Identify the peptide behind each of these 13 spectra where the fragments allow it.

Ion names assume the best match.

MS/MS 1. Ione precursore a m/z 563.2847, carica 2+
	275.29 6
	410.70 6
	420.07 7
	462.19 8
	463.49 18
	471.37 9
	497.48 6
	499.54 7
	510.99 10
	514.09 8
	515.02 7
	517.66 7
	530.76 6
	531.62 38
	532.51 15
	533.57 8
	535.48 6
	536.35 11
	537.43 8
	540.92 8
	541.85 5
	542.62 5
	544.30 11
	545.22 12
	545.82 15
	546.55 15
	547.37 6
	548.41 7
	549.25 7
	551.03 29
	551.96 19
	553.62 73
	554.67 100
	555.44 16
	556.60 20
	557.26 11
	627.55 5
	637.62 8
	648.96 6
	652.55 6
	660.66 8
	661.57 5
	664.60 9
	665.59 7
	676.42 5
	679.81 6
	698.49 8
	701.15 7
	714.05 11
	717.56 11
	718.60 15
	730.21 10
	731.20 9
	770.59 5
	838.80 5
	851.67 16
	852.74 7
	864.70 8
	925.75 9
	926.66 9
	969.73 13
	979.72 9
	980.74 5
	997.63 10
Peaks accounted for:
664.60 → y6
997.63 → y9
462.19 → b4
554.67 → precursor-H2O^2+
Matches:
* KAM[Oxidation]DFGVVDK (speculative)

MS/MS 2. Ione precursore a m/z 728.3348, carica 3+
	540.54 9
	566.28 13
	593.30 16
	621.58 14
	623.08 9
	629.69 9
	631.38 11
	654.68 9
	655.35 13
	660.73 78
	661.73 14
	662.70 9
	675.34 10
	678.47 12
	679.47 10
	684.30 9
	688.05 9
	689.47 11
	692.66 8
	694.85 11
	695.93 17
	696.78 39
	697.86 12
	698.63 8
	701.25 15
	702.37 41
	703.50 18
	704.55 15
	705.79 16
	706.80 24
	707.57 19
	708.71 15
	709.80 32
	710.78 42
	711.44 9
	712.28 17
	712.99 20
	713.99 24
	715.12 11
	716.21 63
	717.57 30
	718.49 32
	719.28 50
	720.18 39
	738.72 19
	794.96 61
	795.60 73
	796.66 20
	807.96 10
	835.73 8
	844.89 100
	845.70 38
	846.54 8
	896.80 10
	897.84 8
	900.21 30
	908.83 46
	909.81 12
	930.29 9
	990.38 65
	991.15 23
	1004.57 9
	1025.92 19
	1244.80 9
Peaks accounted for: -
Matches: unassigned

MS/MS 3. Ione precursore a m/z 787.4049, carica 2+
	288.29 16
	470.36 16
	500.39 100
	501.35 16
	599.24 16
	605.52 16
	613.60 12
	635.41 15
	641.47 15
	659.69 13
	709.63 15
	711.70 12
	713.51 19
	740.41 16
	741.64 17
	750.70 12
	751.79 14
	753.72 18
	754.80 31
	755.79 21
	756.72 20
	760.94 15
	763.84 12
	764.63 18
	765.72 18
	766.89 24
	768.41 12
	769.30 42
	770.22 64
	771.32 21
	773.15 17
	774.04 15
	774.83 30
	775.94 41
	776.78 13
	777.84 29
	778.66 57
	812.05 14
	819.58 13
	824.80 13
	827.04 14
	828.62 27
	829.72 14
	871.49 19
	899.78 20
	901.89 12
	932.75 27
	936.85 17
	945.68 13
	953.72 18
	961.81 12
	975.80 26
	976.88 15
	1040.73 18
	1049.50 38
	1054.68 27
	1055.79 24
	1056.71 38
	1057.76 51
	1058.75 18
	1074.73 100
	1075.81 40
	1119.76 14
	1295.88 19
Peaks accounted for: -
Matches: not identified

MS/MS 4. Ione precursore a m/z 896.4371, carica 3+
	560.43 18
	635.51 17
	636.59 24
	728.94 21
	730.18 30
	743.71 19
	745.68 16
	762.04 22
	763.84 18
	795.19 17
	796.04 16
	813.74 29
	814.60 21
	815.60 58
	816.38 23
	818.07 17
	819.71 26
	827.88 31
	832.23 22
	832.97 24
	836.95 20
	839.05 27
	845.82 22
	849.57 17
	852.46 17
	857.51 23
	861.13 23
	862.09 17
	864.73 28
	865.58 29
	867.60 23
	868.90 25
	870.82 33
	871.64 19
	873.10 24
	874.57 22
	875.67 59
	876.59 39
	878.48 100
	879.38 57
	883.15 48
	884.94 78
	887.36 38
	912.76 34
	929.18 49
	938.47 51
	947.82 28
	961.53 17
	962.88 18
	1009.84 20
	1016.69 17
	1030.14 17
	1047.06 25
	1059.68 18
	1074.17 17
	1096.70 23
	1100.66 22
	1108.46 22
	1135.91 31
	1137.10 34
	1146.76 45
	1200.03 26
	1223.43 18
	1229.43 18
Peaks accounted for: -
Matches: not identified

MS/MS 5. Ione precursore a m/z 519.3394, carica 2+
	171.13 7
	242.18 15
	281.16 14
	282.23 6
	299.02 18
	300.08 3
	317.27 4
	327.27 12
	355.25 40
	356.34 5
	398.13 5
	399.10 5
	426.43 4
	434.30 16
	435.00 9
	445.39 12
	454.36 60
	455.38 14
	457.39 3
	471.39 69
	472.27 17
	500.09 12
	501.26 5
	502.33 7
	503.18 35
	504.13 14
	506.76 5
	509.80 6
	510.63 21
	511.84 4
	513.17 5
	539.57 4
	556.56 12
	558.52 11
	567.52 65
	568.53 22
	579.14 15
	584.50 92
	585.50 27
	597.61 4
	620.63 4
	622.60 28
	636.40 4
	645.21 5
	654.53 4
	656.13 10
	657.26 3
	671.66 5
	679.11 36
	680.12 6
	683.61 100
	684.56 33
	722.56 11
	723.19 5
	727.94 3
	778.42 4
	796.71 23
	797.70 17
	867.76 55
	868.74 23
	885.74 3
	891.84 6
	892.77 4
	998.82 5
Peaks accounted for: -
Matches: unknown

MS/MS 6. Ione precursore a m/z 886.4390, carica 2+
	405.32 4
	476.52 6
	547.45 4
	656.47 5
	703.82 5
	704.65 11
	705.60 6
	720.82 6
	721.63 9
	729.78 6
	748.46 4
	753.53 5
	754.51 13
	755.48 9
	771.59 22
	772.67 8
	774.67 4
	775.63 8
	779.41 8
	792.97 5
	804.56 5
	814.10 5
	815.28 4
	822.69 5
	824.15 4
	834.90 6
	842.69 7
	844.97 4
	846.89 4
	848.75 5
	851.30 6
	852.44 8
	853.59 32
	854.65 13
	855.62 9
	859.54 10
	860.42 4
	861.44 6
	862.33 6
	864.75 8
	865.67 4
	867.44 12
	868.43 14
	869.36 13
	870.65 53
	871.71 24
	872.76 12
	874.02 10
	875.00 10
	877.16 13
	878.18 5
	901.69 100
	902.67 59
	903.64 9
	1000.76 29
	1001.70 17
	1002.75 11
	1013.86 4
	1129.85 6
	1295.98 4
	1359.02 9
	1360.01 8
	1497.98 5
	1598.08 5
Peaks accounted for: -
Matches: no reliable match

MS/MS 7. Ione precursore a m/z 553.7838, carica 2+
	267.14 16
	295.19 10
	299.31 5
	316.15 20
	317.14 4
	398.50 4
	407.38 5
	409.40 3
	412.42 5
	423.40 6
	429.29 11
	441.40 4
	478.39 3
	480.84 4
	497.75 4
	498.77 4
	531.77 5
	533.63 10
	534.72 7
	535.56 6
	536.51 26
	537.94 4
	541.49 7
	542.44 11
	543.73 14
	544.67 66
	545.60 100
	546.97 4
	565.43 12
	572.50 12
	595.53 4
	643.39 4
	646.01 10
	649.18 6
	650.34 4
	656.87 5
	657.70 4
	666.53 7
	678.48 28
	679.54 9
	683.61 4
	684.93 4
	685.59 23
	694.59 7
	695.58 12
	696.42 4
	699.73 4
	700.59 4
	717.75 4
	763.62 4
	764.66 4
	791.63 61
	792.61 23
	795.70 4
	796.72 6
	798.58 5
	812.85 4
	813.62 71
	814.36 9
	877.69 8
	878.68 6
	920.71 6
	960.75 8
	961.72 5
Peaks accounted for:
407.38 → y3
478.39 → y4
565.43 → y5
678.48 → y6
791.63 → y7
316.15 → b2
429.29 → b3
542.44 → b4
544.67 → precursor-H2O^2+
679.54 → y6 isotope
792.61 → y7 isotope
Matches:
* WEILSAMEK (good)
Theoretical neutral mass: 1105.5478 Da; Error: +4.8 ppm; Bonds covered: 5 of 8

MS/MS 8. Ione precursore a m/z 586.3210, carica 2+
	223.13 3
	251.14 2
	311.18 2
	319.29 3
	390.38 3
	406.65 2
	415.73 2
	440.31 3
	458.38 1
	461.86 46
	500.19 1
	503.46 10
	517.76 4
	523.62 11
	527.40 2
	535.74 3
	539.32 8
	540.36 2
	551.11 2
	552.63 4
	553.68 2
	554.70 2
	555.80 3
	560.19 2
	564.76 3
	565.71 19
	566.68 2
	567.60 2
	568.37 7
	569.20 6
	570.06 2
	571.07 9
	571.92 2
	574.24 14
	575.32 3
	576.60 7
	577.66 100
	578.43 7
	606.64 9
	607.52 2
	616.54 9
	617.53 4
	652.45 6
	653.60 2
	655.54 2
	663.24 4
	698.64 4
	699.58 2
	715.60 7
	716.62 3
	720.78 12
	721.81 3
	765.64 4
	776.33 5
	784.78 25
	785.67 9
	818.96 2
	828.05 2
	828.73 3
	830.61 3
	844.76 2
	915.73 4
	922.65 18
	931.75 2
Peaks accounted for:
319.29 → y3
390.38 → y4
503.46 → y5
616.54 → y6
715.60 → y7
915.73 → y9
698.64 → y7-NH3
440.31 → b4-NH3
539.32 → b5-NH3
652.45 → b6-NH3
765.64 → b7-NH3
577.66 → precursor-H2O^2+
540.36 → b5-NH3 isotope
617.53 → y6 isotope
653.60 → b6-NH3 isotope
699.58 → y7-NH3 isotope
716.62 → y7 isotope
Matches:
* QQAEVILADGK (fair)

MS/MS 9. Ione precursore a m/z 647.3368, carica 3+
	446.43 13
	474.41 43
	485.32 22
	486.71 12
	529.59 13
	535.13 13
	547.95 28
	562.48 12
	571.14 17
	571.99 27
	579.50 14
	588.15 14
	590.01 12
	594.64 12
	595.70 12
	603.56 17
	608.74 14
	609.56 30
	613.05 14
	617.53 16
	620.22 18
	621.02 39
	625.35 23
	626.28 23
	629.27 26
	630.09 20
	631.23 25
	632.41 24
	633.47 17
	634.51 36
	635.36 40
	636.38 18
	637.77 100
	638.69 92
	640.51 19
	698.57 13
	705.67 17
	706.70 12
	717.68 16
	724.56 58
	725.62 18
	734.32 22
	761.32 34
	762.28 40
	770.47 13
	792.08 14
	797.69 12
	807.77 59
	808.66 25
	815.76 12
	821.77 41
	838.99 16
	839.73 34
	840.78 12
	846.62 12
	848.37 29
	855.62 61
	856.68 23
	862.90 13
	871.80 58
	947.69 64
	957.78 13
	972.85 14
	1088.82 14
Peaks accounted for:
446.43 → y4
609.56 → y5
724.56 → y6
855.62 → y7
807.77 → y14^2+
871.80 → y15^2+
725.62 → y6 isotope
856.68 → y7 isotope
Matches:
* VVKPGTFDQLMDYALSR (fair)

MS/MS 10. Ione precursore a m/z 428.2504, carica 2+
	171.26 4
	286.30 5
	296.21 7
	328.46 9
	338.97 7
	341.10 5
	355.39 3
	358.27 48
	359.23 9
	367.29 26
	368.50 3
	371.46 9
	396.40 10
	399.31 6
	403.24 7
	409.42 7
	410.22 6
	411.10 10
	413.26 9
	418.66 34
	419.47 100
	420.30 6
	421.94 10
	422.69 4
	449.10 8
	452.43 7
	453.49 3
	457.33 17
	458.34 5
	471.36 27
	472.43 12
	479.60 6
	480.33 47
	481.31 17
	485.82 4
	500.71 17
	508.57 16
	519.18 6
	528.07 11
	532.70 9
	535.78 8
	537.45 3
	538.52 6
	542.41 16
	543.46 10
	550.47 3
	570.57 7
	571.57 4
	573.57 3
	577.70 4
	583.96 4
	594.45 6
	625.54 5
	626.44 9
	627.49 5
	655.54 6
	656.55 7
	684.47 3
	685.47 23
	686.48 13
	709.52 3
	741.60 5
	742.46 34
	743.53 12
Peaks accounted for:
358.27 → y3
471.36 → y4
542.41 → y5
655.54 → y6
328.46 → y6^2+
296.21 → b3-H2O
367.29 → b4-H2O
480.33 → b5-H2O
594.45 → b6-H2O
286.30 → a3
419.47 → precursor-H2O^2+
359.23 → y3 isotope
472.43 → y4 isotope
481.31 → b5-H2O isotope
Matches:
* EALAINPK (good)
Theoretical neutral mass: 854.4862 Da; Error: +0.1 ppm; Bonds covered: 4 of 7

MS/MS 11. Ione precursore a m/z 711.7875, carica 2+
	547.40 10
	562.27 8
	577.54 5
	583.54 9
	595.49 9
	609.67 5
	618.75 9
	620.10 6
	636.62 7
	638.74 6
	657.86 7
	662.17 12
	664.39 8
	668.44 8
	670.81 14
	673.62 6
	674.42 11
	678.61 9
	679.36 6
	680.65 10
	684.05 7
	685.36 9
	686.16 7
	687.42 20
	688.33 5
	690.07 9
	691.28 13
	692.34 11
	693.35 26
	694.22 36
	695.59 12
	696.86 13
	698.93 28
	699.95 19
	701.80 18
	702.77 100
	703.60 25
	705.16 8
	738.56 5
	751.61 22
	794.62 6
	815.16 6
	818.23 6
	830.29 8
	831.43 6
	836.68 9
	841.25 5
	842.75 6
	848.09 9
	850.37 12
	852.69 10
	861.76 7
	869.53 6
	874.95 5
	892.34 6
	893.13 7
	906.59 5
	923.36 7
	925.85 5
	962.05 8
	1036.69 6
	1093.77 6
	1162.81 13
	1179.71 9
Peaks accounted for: -
Matches: unknown

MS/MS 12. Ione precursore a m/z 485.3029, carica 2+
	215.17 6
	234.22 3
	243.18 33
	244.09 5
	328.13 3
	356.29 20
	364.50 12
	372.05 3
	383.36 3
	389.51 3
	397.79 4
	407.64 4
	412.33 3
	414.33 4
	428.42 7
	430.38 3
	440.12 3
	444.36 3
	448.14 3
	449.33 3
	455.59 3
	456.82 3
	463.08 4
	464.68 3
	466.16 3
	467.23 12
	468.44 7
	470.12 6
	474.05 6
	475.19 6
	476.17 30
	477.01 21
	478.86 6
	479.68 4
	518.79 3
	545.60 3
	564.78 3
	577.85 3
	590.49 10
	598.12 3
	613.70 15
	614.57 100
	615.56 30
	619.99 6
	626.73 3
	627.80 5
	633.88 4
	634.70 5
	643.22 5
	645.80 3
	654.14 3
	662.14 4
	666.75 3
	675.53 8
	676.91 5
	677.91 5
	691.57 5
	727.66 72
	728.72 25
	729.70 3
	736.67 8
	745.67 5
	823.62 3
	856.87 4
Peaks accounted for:
234.22 → y2
614.57 → y6
727.66 → y7
364.50 → y7^2+
243.18 → b2
356.29 → b3
736.67 → b7
823.62 → b8
476.17 → precursor-H2O^2+
615.56 → y6 isotope
728.72 → y7 isotope
Matches:
* LEIPVAISK (tentative)

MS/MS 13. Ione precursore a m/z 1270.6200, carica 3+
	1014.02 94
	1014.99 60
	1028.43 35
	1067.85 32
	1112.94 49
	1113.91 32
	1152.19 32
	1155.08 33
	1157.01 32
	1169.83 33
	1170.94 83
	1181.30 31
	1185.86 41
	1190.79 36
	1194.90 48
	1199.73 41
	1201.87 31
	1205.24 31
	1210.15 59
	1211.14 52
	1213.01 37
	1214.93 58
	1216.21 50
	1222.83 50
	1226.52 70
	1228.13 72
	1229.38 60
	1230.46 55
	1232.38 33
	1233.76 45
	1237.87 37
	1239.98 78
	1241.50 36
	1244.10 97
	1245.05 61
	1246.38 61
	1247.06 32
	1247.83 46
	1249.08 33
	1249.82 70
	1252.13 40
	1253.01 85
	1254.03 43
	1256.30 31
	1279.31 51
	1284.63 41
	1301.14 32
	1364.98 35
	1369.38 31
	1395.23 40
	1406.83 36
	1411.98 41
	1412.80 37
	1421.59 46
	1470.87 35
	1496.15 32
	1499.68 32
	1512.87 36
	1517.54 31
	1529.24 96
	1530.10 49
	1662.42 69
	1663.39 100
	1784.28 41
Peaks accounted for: -
Matches: none found

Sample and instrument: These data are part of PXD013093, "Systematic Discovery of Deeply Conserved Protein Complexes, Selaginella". The material is from Selaginella moellendorffii. The proteins had been digested by trypsin. Instrument of acquisition: Orbitrap Fusion Lumos. Fragment masses are of low resolution, good to about 0.5 m/z.